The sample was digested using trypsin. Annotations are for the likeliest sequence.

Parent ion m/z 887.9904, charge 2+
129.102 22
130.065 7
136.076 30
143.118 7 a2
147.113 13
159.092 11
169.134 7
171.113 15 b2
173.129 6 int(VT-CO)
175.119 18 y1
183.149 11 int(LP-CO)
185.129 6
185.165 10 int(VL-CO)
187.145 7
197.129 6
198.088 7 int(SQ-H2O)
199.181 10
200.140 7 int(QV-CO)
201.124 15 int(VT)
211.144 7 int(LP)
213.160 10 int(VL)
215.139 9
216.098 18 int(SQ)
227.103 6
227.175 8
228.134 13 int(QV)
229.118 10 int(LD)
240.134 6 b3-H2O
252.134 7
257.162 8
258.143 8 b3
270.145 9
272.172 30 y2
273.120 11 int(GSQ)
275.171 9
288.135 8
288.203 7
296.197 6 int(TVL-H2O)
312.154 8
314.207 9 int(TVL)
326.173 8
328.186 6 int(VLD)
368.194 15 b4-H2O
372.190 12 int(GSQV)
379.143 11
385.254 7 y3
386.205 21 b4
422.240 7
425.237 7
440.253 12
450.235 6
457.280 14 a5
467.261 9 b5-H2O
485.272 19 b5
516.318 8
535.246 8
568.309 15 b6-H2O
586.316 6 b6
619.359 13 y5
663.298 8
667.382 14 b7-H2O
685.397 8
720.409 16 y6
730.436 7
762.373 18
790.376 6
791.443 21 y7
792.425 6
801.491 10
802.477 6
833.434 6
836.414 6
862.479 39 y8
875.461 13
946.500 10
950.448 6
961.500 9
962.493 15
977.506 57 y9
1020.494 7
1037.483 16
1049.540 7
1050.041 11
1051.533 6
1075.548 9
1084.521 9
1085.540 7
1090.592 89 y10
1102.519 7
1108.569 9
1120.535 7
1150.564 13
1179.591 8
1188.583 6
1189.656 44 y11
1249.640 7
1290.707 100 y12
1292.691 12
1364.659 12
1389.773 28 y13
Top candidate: LGSQVTVLDAATSFLPR
Confidence: high, 99%
Competing matches: -
Modifications: none
Chemical formula: C79H131N21O25
Theoretical neutral mass: 1773.9625 Da
Precursor error: +2.1 ppm
Share of listed intensity explained: 59%
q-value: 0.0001